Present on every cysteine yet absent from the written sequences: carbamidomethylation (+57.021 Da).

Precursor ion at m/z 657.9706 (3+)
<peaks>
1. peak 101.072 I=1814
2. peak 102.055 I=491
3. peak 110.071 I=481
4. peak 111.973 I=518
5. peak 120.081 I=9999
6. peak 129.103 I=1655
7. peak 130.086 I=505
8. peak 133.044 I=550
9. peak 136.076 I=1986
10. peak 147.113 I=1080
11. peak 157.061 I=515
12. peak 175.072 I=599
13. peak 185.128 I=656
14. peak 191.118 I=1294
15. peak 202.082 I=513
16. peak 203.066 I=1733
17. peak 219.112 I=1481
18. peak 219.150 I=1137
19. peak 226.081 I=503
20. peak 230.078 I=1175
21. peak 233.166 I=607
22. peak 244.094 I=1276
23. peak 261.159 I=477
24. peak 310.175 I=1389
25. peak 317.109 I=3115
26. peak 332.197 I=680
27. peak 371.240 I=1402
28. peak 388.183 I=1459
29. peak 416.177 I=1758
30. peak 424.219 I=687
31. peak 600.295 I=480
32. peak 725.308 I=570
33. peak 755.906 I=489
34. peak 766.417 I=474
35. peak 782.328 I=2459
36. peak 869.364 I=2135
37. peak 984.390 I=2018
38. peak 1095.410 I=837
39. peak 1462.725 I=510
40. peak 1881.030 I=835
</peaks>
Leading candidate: SDNVIAFLQDSGGDENYK, 0.99
Modified residues: none; Monoisotopic mass: 1970.8858 Da; Precursor mass error: +2.1 ppm; Share of listed intensity explained: 86%; Cleavages seen: 11 of 17; From protein: Peptidase S9 prolyl oligopeptidase active sitedomain-containing protein (TPE_2272, S6A4T1); Stretches of unproven order: S1-D2, I5-A6, F7-Q9, G13-E15
Peak assignments: 101.07 (Imm-Q) | 102.06 (Imm-E) | 120.08 (Imm-F) | 129.10 (y1-H2O) | 130.09 (y1-NH3) | 136.08 (Imm-Y) | 147.11 (y1) | 175.07 (a2) | 185.13 (int IA) | 191.12 (int AF-CO) | 202.08 (int SGG) | 203.07 (b2) | 219.11 (int AF) | 230.08 (int DN) | 233.17 (int FL-CO) | 244.09 (int QD) | 261.16 (int FL) | 310.18 (y2) | 317.11 (b3) | 332.20 (int IAF) | 388.18 (a4) | 416.18 (b4) | 424.22 (y3) | 600.30 (b6) | 725.31 (y6) | 782.33 (y7) | 869.36 (y8) | 984.39 (y9) | 1095.41 (y10-NH3)

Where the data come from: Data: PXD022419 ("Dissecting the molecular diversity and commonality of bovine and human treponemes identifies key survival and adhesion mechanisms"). The sample: organism: Treponema pedis; material: cell pellet. Cleaved with trypsin. Instrument for these spectra: Q Exactive.